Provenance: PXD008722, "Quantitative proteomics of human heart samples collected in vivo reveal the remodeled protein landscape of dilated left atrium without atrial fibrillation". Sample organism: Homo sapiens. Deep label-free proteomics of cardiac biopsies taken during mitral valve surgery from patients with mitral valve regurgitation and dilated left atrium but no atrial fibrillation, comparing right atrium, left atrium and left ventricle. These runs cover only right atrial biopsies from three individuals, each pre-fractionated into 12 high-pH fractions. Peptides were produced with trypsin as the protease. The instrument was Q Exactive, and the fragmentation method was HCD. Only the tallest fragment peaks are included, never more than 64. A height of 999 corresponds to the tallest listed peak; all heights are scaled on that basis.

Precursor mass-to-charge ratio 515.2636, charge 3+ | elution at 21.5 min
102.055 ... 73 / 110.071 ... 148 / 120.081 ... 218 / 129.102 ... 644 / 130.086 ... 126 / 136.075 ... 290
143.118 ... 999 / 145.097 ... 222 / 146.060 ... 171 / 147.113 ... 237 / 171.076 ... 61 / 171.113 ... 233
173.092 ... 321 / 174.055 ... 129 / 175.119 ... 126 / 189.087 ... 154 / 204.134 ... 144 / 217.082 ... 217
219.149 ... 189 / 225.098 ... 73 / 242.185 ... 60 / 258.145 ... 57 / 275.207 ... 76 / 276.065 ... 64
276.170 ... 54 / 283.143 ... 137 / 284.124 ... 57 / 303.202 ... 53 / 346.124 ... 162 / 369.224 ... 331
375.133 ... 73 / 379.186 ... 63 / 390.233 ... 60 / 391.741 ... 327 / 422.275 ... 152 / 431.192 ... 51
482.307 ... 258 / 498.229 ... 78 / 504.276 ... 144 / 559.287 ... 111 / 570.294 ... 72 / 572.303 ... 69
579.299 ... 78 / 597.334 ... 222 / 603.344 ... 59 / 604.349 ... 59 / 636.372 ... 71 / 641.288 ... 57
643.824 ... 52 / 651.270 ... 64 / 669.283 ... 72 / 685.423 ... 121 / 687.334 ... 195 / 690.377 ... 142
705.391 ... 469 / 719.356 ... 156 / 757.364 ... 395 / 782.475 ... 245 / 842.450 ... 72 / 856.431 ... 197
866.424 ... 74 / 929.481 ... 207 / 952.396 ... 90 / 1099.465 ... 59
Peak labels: 147.113 y1 +K | 275.207 y2 +K | 422.275 y3 +F | 705.391 y6 +PAD | 842.450 y7 +H | 929.481 y8 +S | 579.299 y10^2 +EV | 643.824 y11^2 +E | 687.334 y12^2 +S | 171.113 b2 +GL | 258.145 b3 +S | 129.102 y1-18 | 130.086 y1-17 | 570.294 y10-18^2 | 143.118 a2 | 284.124 internal PAD | 346.124 internal SEE | 431.192 internal PADF | 559.287 internal PADFK | 102.055 immonium E | 110.071 immonium H | 120.081 immonium F
Ranking:
1. GLSEEVSHPADFKK (confident, 99%)
Modified residues: none | Cleavages seen: 9 of 13 | From protein: Cardiomyopathy-associated protein 5 (CMYA5, Q8N3K9) | Location: 1750-1763 | Species: Homo sapiens | Neutral mass: 1542.769 Da | Stretches of unproven order: G1-L2, E5-V6, P9-D11